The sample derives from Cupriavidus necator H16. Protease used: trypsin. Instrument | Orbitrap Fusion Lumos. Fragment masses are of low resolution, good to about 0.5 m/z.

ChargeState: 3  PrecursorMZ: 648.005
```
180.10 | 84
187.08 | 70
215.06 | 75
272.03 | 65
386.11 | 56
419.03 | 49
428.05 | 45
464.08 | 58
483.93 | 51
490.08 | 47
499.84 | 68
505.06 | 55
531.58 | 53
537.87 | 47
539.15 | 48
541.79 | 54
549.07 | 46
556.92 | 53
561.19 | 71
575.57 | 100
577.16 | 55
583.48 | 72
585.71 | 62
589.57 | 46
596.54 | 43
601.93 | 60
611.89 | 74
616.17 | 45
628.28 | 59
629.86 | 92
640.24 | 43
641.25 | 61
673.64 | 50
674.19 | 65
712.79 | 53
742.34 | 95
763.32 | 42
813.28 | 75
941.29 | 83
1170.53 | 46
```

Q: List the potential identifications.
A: TLQSQTLSAAGAANQDLPR (confidence 99%)

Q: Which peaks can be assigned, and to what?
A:
mz,ion
272.03,y(2)
628.28,y(5)
742.34,y(6)
813.28,y(7)
941.29,y(9)
1170.53,y(12)
585.71,y(12)^2+
215.06,b(2)
187.08,a(2)

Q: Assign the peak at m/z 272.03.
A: m/z 272.03 is identified as y(2), representing the last 2 residues (PR), charge 1+.

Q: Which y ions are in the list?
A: y2, y5, y6, y7, y9 and y12.

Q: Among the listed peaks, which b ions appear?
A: b2.